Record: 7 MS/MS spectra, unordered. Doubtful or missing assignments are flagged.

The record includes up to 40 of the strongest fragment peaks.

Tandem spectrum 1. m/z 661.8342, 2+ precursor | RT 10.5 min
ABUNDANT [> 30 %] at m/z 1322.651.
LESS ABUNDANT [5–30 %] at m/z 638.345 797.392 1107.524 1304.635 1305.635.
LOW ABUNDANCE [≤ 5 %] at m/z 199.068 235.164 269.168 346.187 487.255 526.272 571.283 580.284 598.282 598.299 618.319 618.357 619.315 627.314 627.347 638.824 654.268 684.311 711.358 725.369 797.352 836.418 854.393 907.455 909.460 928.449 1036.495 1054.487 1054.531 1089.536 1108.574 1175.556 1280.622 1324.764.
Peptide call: SKAEAE[-18.0106]SLYQSK (likely); SKAEAES[-18.0106]LYQSK (long shot)
Same sequence; the site is what is uncertain.
Peak assignments for the leading candidate: 487.255 = b5, 580.284 = b6-H2O, 598.282 = b6, 618.319 = y11++, 638.345 = y5, 725.369 = y6, 836.418 = y7, 907.455 = y8, 1036.495 = y9, 1089.536 = b10, 1107.524 = y10

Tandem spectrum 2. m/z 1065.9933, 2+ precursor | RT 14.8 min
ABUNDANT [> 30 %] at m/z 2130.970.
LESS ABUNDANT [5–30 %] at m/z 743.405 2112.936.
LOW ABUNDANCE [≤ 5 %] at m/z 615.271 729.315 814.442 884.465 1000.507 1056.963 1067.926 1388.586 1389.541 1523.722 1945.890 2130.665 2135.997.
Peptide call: GQVGGEIN[+0.9840]VEM[+15.9949]DAAPGVDLSR (long shot); GQ[+0.9840]VGGEINVEM[+15.9949]DAAPGVDLSR (long shot)
Same sequence; the site is what is uncertain.
Peak assignments for the leading candidate: 743.405 = y7, 814.442 = y8, 1000.507 = y10

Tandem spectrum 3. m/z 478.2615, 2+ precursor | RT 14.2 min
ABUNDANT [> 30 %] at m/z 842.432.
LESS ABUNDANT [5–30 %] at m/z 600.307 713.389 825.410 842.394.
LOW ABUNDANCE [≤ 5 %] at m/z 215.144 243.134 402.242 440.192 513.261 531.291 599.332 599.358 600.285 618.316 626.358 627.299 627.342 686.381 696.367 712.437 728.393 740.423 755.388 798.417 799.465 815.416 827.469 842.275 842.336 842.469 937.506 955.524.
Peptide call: IEIS[-18.0106]ELNR (likely); IEISE[-18.0106]LNR (long shot)
Same sequence; the site is what is uncertain.
Peak assignments for the leading candidate: 243.134 = b2, 402.242 = y3, 531.291 = y4, 600.307 = y5, 696.367 = y6-NH3, 713.389 = y6, 825.410 = y7-NH3, 842.432 = y7

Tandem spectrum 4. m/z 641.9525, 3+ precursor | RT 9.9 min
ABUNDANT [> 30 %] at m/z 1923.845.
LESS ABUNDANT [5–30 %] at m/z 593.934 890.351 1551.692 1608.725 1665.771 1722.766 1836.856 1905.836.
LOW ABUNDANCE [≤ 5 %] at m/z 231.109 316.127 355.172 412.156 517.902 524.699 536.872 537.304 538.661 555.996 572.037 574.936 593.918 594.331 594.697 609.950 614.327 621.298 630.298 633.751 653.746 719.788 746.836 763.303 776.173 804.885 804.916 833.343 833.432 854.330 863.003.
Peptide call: SGGGGGGGGC[+57.0215]GGGGGVSSLRISSS (toss-up)
Peak assignments: 316.127 = b5, 412.156 = b7-H2O, 574.936 = y21+++, 804.885 = y19++, 1551.692 = y18, 1608.725 = y19, 1665.771 = y20, 1722.766 = y21, 1836.856 = y23

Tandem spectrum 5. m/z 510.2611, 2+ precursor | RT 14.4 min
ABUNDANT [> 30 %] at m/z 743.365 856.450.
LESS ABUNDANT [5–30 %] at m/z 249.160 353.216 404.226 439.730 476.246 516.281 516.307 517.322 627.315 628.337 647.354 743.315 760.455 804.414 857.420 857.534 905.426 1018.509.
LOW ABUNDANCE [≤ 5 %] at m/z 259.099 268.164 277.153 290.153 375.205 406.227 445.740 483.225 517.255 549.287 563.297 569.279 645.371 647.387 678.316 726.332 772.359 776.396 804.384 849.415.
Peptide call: YLD[-18.0106]GLTAER (long shot); YLDGLT[-18.0106]AER (long shot)
Same sequence; the site is what is uncertain.
Peak assignments for the leading candidate: 249.160 = a2, 277.153 = b2, 375.205 = y3, 476.246 = y4, 627.315 = b6-H2O, 628.337 = y6-H2O, 726.332 = y7-NH3, 743.365 = y7, 856.450 = y8

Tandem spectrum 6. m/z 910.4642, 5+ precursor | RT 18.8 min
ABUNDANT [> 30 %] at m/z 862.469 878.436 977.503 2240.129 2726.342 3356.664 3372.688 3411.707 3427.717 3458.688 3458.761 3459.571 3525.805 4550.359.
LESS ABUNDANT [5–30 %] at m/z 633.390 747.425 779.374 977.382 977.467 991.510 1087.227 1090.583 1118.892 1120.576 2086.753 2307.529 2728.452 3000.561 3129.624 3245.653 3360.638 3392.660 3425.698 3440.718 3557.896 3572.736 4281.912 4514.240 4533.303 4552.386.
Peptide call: LGEHNIDVLEGNEQFINAAKIITH[+57.0215]PNFNGNTLDNDIM[+15.9949]LIK (long shot); LGEHNIDVLEGNEQFINAAK[+57.0215]IITHPNFNGNTLDNDIM[+15.9949]LIK (long shot); LGEHNIDVLEGNE[+57.0215]QFINAAKIITHPNFNGNTLDNDIM[+15.9949]LIK (long shot)
Same sequence; the site is what is uncertain.
Peak assignments for the leading candidate: 633.390 = y5, 779.374 = b7, 862.469 = y7, 878.436 = b8, 977.503 = y8, 991.510 = b9, 1090.583 = y9, 1120.576 = b10, 3000.561 = y26, 3411.707 = y30-NH3, 3440.718 = b31-H2O, 3458.688 = b31

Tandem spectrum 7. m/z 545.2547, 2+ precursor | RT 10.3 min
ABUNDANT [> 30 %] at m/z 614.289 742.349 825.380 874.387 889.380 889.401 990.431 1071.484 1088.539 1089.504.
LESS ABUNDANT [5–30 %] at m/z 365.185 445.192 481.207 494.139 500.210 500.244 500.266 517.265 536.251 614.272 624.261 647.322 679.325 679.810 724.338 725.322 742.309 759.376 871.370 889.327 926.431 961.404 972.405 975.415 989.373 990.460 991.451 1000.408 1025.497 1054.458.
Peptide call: VTM[+15.9949]QNLN[-17.0265]DR (toss-up); VTM[+15.9949]QN[-17.0265]LNDR (long shot)
Same sequence; the site is what is uncertain.
Peak assignments for the leading candidate: 445.192 = y7++, 500.244 = y4, 536.251 = precursor-H2O++, 614.289 = y5, 724.338 = y6-H2O, 725.322 = y6-NH3, 742.349 = y6, 825.380 = y7-CH4SO, 871.370 = y7-H2O, 889.380 = y7, 926.431 = y8-CH4SO, 972.405 = y8-H2O, 990.431 = y8, 1089.504 = precursor

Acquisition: Derived from Oryza sativa. The study seeks protein interactors of DNR1, a rice factor regulating nitrogen use efficiency. DNR1-Flag was immunoprecipitated from transgenic rice lines and co-purified proteins were identified by mass spectrometry. Anti-Flag co-immunoprecipitation from ZH11/pAct::DNR1-Flag rice extract, 3xFlag peptide elution, SDS-PAGE, in-gel trypsin digestion; nanoLC (UltiMate 3000) Q-Exactive HF-X DDA, Mascot search. Sample conditions: strain: Zhonghua 11; genotype: pAct::DNR1-Flag transgenic; treatment: anti-Flag co-immunoprecipitation of DNR1-Flag; extract: anti-Flag immunoprecipitate, gel band. Protease for the digest: trypsin. Fragmentation was done with CID.